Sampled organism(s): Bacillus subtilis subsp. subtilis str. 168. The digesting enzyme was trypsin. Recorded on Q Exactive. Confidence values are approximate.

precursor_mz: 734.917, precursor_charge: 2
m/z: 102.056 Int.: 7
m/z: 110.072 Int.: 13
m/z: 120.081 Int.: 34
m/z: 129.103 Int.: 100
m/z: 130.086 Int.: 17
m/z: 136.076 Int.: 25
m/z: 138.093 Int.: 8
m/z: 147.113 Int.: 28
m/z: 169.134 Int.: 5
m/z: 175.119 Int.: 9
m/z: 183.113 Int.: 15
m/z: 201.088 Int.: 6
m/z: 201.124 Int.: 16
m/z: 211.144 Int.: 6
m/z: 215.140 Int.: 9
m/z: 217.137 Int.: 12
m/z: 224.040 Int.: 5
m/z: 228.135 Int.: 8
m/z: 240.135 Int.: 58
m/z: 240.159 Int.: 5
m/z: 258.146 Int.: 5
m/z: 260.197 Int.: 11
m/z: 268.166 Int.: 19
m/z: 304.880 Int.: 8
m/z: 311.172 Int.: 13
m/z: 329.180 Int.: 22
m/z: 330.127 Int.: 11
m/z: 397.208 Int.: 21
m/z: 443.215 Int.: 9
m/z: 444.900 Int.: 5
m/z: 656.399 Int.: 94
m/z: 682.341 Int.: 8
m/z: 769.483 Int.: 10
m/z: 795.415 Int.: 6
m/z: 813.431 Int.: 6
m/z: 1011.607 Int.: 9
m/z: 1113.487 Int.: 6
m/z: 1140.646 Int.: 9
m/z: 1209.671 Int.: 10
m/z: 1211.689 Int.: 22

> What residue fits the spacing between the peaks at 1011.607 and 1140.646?
Subtraction gives 129.039, which matches the residue mass of glutamate (E) (129.043).

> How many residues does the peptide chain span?
13 residues in total.

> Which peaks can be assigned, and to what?
147.113 [y1], 260.197 [y2], 656.399 [y6], 769.483 [y7], 1011.607 [y9], 1140.646 [y10], 1211.689 [y11], 258.146 [b2], 329.180 [b3], 813.431 [b7], 129.103 [y1-H2O], 130.086 [y1-NH3], 240.135 [b2-H2O], 311.172 [b3-H2O], 682.341 [b6-H2O], 795.415 [b7-H2O], 102.056 [a1], 201.088 [int(AE)], 211.144 [int(IP)], 268.166 [int(IPG)], 330.127 [int(AEE)], 397.208 [int(PGIE)], 443.215 [int(AEEL)]

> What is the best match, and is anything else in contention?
{"EKAEELIPGIELK": "99%"}

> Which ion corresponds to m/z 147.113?
The peak at m/z 147.113 is y1: the last residue (K), charge 1+.

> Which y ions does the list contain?
y1, y2, y6, y7, y9, y10 and y11.